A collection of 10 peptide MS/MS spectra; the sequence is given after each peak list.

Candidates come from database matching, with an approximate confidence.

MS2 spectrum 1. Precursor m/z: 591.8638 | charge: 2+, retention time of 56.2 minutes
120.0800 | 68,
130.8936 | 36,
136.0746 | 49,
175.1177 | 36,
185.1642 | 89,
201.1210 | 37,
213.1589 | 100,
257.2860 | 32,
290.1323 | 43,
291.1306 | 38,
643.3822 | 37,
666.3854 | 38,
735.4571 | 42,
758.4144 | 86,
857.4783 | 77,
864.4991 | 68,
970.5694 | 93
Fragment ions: y1 at 175.1177 | y5 at 643.3822 | y6 at 758.4144 | y7 at 857.4783 | y8 at 970.5694 | b2 at 213.1589 | a2 at 185.1642
Top candidate: VLLVDLLQNR 0.99
Calculated monoisotopic mass: 1181.7132 Da | Share of listed intensity explained: 54% | Taxon: Caenorhabditis elegans | Observed mass: 1181.713 Da

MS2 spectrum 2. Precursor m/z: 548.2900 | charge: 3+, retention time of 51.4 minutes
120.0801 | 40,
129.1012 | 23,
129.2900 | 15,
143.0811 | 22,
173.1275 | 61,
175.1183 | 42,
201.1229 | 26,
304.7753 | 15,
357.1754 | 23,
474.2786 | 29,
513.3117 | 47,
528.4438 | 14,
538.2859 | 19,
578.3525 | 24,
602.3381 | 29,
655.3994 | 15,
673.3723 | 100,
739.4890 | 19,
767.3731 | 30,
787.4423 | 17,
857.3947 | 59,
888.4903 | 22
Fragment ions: y1 at 175.1183 | y3 at 474.2786 | y4 at 602.3381 | y5 at 673.3723 | b8 at 857.3947 | int DQL at 357.1754
Top candidate: KDQLGADEIAQWLR 0.90
Calculated monoisotopic mass: 1641.8475 Da | Share of listed intensity explained: 41% | Taxon: Caenorhabditis elegans | Observed mass: 1641.848 Da

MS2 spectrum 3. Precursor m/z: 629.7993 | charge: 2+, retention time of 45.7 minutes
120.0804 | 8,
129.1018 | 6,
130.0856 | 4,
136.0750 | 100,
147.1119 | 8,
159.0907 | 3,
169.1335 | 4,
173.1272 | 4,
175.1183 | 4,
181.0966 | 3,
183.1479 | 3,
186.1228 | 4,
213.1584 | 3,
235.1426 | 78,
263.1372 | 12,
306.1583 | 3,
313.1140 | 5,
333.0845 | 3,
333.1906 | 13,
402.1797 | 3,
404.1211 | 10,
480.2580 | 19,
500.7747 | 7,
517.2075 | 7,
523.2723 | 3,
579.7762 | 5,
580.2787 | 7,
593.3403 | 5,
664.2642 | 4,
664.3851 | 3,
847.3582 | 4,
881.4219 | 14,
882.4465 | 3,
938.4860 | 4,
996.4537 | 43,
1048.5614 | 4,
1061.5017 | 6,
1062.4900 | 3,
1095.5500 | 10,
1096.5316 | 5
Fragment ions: y1 at 147.1119 | y2 at 333.1906 | y3 at 480.2580 | y4 at 593.3403 | y7 at 881.4219 | y8 at 996.4537 | b2 at 263.1372 | y1-18 at 129.1018 | y1-17 at 130.0856 | a2 at 235.1426 | int DGC[Carbamidomethyl] at 333.0845 | int GC[Carbamidomethyl]AI at 402.1797 | int DGC[Carbamidomethyl]A at 404.1211 | Imm-F at 120.0804 | Imm-Y at 136.0750 | Imm-W at 159.0907
Top candidate: YVDGC[Carbamidomethyl]AIFWK 0.99
Calculated monoisotopic mass: 1257.5852 Da | Share of listed intensity explained: 75% | Taxon: Caenorhabditis elegans | Observed mass: 1257.584 Da

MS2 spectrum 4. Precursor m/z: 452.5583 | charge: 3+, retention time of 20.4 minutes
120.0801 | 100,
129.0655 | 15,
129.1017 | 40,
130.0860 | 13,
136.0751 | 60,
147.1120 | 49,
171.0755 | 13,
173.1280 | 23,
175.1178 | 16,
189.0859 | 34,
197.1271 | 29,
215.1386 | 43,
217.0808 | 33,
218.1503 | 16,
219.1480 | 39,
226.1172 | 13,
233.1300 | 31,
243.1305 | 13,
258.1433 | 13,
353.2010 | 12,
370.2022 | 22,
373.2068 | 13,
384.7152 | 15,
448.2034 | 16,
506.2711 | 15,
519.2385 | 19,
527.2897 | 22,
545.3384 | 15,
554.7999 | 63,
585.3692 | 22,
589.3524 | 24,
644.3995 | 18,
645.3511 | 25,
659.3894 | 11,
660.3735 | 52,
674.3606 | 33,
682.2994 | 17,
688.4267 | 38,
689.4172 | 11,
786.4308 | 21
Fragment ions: y1 at 147.1120 | y4 at 448.2034 | y5 at 519.2385 | y6 at 682.2994 | b5 at 527.2897 | b6 at 674.3606 | y1-18 at 129.1017 | y1-17 at 130.0860 | y2-18 at 258.1433 | b2-17^2+ at 120.0801 | Imm-Y at 136.0751
Top candidate: VRAEAFYAGDEK 0.90
Calculated monoisotopic mass: 1354.6517 Da | Share of listed intensity explained: 36% | Taxon: Caenorhabditis elegans | Observed mass: 1354.653 Da

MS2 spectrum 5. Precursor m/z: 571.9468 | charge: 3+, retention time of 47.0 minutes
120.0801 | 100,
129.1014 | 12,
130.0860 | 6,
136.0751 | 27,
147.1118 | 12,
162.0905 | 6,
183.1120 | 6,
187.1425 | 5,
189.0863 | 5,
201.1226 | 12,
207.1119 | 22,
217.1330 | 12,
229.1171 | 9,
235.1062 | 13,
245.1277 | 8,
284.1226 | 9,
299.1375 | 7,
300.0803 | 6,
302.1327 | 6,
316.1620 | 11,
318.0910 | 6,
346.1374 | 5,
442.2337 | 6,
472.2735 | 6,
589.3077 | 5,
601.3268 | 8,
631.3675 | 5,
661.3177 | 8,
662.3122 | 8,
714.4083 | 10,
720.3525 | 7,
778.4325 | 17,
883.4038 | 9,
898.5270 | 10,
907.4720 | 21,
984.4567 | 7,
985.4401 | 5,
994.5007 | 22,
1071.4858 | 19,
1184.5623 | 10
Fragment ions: y1 at 147.1118 | y4 at 442.2337 | y5 at 589.3077 | y6 at 720.3525 | y7 at 883.4038 | y8 at 984.4567 | y9 at 1071.4858 | y10 at 1184.5623 | b2 at 229.1171 | y1-18 at 129.1014 | y1-17 at 130.0860 | a2 at 201.1226 | int ST at 189.0863 | int DSV-18 at 284.1226 | int DDS-18 at 300.0803 | int DSV at 302.1327 | int DDS at 318.0910 | Imm-F at 120.0801 | Imm-Y at 136.0751
Top candidate: LDDSVLSTYMFHGTK 0.90
Calculated monoisotopic mass: 1712.8080 Da | Share of listed intensity explained: 56% | Taxon: Caenorhabditis elegans | Observed mass: 1712.819 Da

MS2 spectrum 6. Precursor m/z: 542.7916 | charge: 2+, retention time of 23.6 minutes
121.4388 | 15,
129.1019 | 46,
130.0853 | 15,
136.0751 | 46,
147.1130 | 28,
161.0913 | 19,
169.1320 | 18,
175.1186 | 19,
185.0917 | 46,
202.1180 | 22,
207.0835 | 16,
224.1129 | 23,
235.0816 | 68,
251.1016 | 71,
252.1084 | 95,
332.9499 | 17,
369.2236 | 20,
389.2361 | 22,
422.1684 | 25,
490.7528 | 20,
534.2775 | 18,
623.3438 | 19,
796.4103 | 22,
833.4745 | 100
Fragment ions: y1 at 147.1130 | y3 at 389.2361 | y5 at 623.3438 | y7 at 833.4745 | b2 at 252.1084 | y1-18 at 129.1019 | y1-17 at 130.0853 | b2-17 at 235.0816 | a2 at 224.1129 | precursor-17^2+ at 534.2775 | Imm-Y at 136.0751
Top candidate: NHPLYALEK 0.95
Calculated monoisotopic mass: 1083.5713 Da | Share of listed intensity explained: 59% | Taxon: Caenorhabditis elegans | Observed mass: 1083.569 Da

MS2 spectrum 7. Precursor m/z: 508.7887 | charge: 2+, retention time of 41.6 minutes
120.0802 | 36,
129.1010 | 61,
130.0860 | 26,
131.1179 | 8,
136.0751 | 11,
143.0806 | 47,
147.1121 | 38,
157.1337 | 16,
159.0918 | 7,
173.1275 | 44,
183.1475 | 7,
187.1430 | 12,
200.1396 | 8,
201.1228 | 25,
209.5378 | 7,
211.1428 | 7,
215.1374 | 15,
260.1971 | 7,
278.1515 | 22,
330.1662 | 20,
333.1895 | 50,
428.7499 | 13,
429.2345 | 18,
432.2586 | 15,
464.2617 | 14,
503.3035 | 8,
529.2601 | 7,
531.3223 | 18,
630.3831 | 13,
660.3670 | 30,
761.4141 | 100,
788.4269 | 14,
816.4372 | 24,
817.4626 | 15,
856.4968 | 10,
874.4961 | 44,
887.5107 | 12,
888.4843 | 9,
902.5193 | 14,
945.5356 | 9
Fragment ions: y1 at 147.1121 | y2 at 333.1895 | y3 at 432.2586 | y4 at 531.3223 | y5 at 660.3670 | y6 at 761.4141 | y7 at 874.4961 | y8 at 945.5356 | b2 at 143.0806 | y1-18 at 129.1010 | y1-17 at 130.0860 | y7-18^2+ at 428.7499 | y7-17^2+ at 429.2345 | y8-18^2+ at 464.2617 | int LT-28 at 187.1430 | int LT at 215.1374 | int TEV at 330.1662 | Imm-W at 159.0918
Top candidate: AALTEVVWK 0.90
Calculated monoisotopic mass: 1015.5702 Da | Share of listed intensity explained: 62% | Taxon: Caenorhabditis elegans | Observed mass: 1015.563 Da

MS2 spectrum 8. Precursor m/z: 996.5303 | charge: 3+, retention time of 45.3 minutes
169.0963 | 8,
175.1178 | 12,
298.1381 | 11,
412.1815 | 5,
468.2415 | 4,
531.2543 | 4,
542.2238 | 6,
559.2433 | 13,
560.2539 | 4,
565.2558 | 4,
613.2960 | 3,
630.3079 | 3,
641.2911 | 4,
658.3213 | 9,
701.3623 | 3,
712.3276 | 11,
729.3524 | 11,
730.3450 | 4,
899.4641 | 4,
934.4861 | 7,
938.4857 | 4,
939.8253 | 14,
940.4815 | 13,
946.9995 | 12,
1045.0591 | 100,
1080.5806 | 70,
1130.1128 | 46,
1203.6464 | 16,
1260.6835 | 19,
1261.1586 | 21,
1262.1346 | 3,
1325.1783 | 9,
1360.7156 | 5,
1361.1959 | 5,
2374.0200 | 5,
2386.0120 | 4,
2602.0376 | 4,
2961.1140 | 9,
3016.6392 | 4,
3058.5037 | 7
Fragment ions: y1 at 175.1178 | y18^2+ at 946.9995 | y20^2+ at 1045.0591 | y21^2+ at 1080.5806 | y22^2+ at 1130.1128 | y23^2+ at 1203.6464 | y24^2+ at 1260.6835 | y25^2+ at 1325.1783 | y26^2+ at 1360.7156 | y27^3+ at 939.8253 | b5 at 468.2415 | b7 at 729.3524 | b9 at 899.4641 | y8-17 at 938.4857 | b6-17 at 565.2558 | b7-17 at 712.3276 | a7 at 701.3623 | int AP at 169.0963 | int PAE at 298.1381 | int PAEN at 412.1815 | int PAENFV at 658.3213
Top candidate: VAPAENFVAPVPASSIAAPSRPNQNVLDR 0.90
Calculated monoisotopic mass: 2986.5625 Da | Share of listed intensity explained: 76% | Taxon: Caenorhabditis elegans | Observed mass: 2986.569 Da

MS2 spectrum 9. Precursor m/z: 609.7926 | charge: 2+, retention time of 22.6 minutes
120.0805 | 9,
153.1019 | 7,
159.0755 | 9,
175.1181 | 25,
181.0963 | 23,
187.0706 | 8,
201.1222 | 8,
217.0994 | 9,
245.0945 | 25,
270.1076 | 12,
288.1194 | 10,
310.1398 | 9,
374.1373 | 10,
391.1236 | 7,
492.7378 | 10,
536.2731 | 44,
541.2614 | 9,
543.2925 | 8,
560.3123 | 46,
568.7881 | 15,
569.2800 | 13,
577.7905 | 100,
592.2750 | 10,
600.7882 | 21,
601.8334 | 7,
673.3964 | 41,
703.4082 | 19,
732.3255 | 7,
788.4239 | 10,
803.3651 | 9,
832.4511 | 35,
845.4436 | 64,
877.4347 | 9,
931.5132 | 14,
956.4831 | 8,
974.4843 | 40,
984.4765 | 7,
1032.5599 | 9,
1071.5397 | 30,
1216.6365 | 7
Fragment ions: y1 at 175.1181 | y5 at 560.3123 | y6 at 673.3964 | y7 at 788.4239 | y8 at 845.4436 | y9 at 974.4843 | y10 at 1071.5397 | y10^2+ at 536.2731 | b2 at 245.0945 | b3 at 374.1373 | y9-18 at 956.4831 | b2-64 at 181.0963 | b3-64 at 310.1398 | a2 at 217.0994 | precursor-64^2+ at 577.7905 | precursor-18^2+ at 600.7882 | int EG-28 at 159.0755 | int EG at 187.0706
Top candidate: M[Oxidation]PEGDLGNTIR 0.99
Calculated monoisotopic mass: 1217.5710 Da | Share of listed intensity explained: 68% | Taxon: Caenorhabditis elegans | Observed mass: 1217.571 Da

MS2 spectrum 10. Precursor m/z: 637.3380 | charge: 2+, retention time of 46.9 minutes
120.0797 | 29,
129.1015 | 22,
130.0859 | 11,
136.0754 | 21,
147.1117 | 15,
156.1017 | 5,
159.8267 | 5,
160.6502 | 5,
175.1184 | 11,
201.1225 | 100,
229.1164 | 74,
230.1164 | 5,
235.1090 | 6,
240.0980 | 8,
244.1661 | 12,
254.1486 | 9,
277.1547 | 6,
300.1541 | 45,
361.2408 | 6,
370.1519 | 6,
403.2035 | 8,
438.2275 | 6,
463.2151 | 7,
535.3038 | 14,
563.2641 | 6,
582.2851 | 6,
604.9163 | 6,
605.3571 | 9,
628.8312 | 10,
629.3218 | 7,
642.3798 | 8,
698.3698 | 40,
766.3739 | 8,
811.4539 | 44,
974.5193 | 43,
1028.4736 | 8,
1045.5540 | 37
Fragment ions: y1 at 147.1117 | y3 at 361.2408 | y5 at 535.3038 | y6 at 698.3698 | y7 at 811.4539 | y8 at 974.5193 | y9 at 1045.5540 | b2 at 229.1164 | b3 at 300.1541 | b4 at 463.2151 | y1-18 at 129.1015 | y1-17 at 130.0859 | a2 at 201.1225 | precursor-17^2+ at 628.8312 | int YL at 277.1547 | Imm-Y at 136.0754
Top candidate: DLAYLYSSTLK 0.99
Calculated monoisotopic mass: 1272.6602 Da | Share of listed intensity explained: 74% | Taxon: Caenorhabditis elegans | Observed mass: 1272.661 Da

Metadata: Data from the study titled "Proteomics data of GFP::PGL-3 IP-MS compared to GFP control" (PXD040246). The sample under study is from Caenorhabditis elegans. Conditions of this sample: material: embryos; treatment: heat stress (26 °C); extract: GFP-Trap immunoprecipitation. Proteolysis was carried out with trypsin. MS instrument: Orbitrap Exploris 480 | fragmentation: HCD.